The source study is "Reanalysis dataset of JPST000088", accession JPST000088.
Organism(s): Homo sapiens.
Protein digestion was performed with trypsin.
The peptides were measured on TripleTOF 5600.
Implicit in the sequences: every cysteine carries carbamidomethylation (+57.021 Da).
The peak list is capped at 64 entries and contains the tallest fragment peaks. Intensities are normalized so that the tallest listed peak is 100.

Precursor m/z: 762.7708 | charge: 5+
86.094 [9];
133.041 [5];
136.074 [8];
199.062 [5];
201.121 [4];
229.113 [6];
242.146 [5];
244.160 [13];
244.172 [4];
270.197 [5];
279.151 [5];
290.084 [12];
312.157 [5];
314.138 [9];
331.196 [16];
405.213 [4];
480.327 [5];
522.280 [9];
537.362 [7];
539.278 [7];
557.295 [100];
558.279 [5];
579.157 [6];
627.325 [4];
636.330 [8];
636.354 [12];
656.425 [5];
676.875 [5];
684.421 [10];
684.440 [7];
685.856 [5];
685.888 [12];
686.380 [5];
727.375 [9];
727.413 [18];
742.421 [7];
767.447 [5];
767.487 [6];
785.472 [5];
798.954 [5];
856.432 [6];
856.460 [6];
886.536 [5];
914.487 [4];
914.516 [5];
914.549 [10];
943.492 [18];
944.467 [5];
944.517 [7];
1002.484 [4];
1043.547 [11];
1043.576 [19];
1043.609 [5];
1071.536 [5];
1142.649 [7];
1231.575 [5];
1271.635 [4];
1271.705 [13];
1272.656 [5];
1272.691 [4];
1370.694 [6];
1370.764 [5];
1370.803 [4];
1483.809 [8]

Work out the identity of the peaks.
L/I immonium 86.094 | Y immonium 136.074 | b2 270.197 | y5++ 279.151 | internal CE 290.084 | internal PES 314.138 | y3 331.196 | internal LQY 405.213 | b4 480.327 | b9++ 522.280 | y5-H2O 539.278 | y5 557.295 | internal CECE 579.157 | b11-H2O++ 627.325 | b11++ 636.330 | a6 656.425 | b12-H2O++ 676.875 | b6 684.421 | b12++ 685.856 | y7 727.413 | b13++ 742.421 | b7-H2O 767.447 | b7 785.472 | b14++ 798.954 | y8 856.432 | b8 914.516 | y9 943.492 | b16++ 944.517 | b9 1043.547 | y10 1071.536 | y11 1231.575 | b13 1483.809

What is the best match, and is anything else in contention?
IRPLGFTEEVEVILQYICECECQSEGIPESPK (0.99)

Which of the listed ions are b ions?
b2, b4, b6, b7, b8, b9, b11, b12, b13, b14 and b16.

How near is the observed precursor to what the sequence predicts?
Against the calculated m/z of 762.7672, the error is +4.7 ppm.